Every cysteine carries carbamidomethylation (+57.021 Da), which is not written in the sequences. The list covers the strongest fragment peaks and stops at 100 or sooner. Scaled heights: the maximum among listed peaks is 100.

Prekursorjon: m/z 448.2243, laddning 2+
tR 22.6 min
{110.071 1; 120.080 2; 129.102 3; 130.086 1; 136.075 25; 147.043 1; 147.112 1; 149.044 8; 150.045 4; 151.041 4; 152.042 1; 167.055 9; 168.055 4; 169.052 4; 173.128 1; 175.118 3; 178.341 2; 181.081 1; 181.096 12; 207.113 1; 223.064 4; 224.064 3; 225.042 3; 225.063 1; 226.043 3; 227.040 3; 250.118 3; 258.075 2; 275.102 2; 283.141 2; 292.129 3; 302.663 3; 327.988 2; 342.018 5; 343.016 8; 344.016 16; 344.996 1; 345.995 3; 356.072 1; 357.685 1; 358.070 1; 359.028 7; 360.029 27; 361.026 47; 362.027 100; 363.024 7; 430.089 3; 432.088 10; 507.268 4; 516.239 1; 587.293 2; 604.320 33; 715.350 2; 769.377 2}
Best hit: YQPGQFR
Conf.: 0.75
Alternatives: something else 0.25
Fragment assignments:
120.080  immonium F
136.075  immonium Y
175.118  y1
275.102  b2-17
292.129  b2
302.663  y5(2+)
507.268  y4
587.293  y5-17
604.320  y5
715.350  y6-17

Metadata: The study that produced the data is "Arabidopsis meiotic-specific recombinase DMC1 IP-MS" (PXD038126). The sample originates from Arabidopsis thaliana. Recorded for this sample: treatment: anti-FLAG immunoprecipitation. Digestion of the proteins employed trypsin. Acquisition details: instrument Orbitrap Fusion Lumos, fragmentation HCD.